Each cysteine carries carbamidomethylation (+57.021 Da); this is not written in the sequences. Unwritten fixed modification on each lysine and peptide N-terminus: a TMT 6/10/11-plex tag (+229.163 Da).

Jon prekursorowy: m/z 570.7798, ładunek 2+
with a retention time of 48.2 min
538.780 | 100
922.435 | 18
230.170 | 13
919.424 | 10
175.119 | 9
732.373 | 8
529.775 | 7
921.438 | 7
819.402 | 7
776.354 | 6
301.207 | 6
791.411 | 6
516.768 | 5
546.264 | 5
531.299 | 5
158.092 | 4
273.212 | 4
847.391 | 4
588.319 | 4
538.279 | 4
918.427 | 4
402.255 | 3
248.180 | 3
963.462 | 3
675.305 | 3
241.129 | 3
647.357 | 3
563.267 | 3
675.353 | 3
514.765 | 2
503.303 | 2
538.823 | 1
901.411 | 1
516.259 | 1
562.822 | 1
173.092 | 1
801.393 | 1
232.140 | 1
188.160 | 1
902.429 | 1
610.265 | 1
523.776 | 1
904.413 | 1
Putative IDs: {"ATEGSGSM(+15.99)R": "99%"}
PTMs: oxidation on M8; Chemical formula: C41[13C]4H78N13[15N]O18S; Calculated mass: 1139.5444 Da; Precursor error: +0.6 ppm; Explained intensity: 69%; Bonds covered: 8 of 8; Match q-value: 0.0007; From protein: E3 UFM1-protein ligase 1 (UFL1, O94874); Position in protein: 425-433
Explained peaks:
* 158.092 = y(1)-NH3
* 175.119 = y(1)
* 230.170 = whole tag
* 273.212 = a(1)
* 301.207 = b(1)
* 402.255 = b(2)
* 503.303 = a(3)
* 531.299 = b(3)
* 538.780 = p-CH4SO 2+
* 546.264 = y(6)-CH4SO
* 588.319 = b(4)
* 610.265 = y(6)
* 647.357 = a(5)
* 675.305 = y(7)-CH4SO
* 675.353 = b(5)
* 732.373 = b(6)
* 776.354 = y(8)-CH4SO
* 791.411 = a(7)
* 801.393 = b(7)-H2O
* 819.402 = b(7)

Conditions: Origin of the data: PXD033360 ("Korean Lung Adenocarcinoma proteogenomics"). Sampled organism(s): Homo sapiens. The sample: material: lung tissue; clinical group: never-smoker lung adenocarcinoma without EGFR or ALK alteration; extract: tryptic peptides, high-pH reversed-phase fraction, global proteome; fraction: 12. Protease for the digest: trypsin. Fragmentation: HCD; instrument: Q Exactive.